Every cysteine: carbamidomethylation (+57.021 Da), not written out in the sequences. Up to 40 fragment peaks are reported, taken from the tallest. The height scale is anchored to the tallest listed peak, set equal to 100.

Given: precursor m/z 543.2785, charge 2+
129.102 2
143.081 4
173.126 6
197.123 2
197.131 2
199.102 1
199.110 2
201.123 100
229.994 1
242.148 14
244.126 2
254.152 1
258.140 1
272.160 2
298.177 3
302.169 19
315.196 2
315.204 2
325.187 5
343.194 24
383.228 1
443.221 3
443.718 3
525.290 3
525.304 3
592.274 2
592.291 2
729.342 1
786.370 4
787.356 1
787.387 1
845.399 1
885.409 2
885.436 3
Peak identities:
mz,ion
173.126,a(2)
201.123,b(2)
258.140,internal LSG
443.221,y(8)(2+)
443.718,y(8)(2+)+i
592.291,y(5)
729.342,y(6)
786.370,y(7)
885.436,y(8)
Matches:
* SIVGHCLSGR - 90%
Modifications: only the fixed ones | Precursor mass error: -2.1 ppm | Order not shown by the fragments: S1-I2, C6-R10

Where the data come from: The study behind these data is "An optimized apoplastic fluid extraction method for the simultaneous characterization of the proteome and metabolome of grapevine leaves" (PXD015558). The material is from Vitis vinifera. Sample details: material: leaf apoplastic fluid; extract: apoplastic proteins, methanol/ammonium acetate precipitated, in-gel trypsin digest. Cleaved with trypsin. Analysis was carried out on TripleTOF 6600.